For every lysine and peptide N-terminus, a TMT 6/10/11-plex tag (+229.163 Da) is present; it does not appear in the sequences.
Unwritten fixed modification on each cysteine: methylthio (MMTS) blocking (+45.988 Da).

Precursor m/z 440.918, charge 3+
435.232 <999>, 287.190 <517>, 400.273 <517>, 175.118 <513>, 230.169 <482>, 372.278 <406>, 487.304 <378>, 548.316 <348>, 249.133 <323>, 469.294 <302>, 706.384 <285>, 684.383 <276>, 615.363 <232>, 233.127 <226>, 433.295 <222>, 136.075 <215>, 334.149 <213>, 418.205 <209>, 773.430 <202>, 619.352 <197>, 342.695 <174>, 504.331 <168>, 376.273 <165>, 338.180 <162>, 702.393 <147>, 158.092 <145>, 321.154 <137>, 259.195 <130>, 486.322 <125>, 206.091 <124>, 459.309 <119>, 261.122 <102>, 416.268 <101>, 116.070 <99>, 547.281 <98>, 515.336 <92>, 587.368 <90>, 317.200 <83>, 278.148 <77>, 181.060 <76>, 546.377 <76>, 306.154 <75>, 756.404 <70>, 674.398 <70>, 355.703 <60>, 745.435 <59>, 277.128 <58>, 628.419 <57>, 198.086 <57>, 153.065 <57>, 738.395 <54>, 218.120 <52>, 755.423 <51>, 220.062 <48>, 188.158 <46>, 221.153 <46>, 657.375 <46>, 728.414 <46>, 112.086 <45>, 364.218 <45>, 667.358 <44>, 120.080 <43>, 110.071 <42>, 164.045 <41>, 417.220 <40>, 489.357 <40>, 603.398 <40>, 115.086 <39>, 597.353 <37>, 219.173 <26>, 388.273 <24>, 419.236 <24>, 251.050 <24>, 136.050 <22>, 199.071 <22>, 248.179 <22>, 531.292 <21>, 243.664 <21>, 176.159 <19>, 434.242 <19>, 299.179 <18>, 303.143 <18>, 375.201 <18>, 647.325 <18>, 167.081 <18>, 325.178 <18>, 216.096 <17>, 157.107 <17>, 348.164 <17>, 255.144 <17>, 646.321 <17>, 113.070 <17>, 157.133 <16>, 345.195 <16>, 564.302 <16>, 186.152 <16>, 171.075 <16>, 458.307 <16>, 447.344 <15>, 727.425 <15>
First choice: GLSQSALPYR (99%)
PTMs: only the fixed ones
Theoretical neutral mass: 1319.7400 Da
Explained intensity: 68%
Explained peaks:
- 175.12: y1
- 338.18: y2
- 435.23: y3
- 218.12: y3^2
- 548.32: y4
- 619.35: y5
- 706.38: y6
- 287.19: b1
- 400.27: b2
- 487.30: b3
- 615.36: b4
- 702.39: b5
- 773.43: b6
- 157.11: y1-H2O
- 158.09: y1-NH3
- 321.15: y2-NH3
- 417.22: y3-H2O
- 418.21: y3-NH3
- 531.29: y4-NH3
- 469.29: b3-H2O
- 597.35: b4-H2O
- 684.38: b5-H2O
- 755.42: b6-H2O
- 756.40: b6-NH3
- 259.20: a1
- 372.28: a2
- 459.31: a3
- 587.37: a4
- 674.40: a5
- 745.44: a6
- 198.09: int SQ-H2O
- 216.10: int SQ
- 233.13: int PY-CO
- 261.12: int PY
- 112.09: imm(R-NH3)
- 136.08: imm(Y)
- 230.17: cleaved tag

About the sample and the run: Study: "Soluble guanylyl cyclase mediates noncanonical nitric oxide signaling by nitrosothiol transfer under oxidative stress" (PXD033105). The study's record names Mus musculus and Rattus norvegicus. The study asks how soluble guanylyl cyclase (GC1) alpha subunit transfers nitrosothiols to other proteins (transnitrosation) under oxidative stress, including to oxidized thioredoxin 1 and RhoA. Cysteine S-nitrosation targets were identified by TMT-labelled quantitative proteomics with biotin-switch enrichment of modified peptides. Peptides were generated by digestion with trypsin. Measurements were performed with Q Exactive HF as the instrument.